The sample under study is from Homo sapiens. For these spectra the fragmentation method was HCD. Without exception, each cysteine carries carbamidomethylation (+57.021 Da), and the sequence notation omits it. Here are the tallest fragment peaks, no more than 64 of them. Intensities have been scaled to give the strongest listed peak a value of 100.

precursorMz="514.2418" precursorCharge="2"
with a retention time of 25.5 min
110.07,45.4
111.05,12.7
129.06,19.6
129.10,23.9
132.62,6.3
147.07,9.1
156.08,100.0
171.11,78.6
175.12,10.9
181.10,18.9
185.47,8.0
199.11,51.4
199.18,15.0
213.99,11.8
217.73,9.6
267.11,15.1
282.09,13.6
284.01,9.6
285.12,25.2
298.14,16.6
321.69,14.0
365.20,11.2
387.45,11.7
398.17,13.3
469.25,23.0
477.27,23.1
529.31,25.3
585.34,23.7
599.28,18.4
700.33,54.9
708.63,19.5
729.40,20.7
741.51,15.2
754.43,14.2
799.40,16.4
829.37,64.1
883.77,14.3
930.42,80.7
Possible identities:
#1 PTETSNLEH - 0.99
PTMs: none | Calculated monoisotopic mass: 1026.4618 Da | Mass error: +7.0 ppm | Backbone bonds with an ion: 5 of 8 | Source protein: N-acetylglucosamine-1-phosphotransferase subunit gamma (GNPTG, Q9UJJ9) | Position in protein: 273-281 | Organism: Homo sapiens | Observed mass: 1026.469 Da | Order taken from the database: T4-L7
Fragment assignments: {"imm(H)": 110.07, "y1": 156.08, "a2": 171.11, "b2-H2O": 181.10, "b2": 199.11, "y2-H2O": 267.11, "y2": 285.12, "y6": 700.33, "y7": 829.37, "y8": 930.42}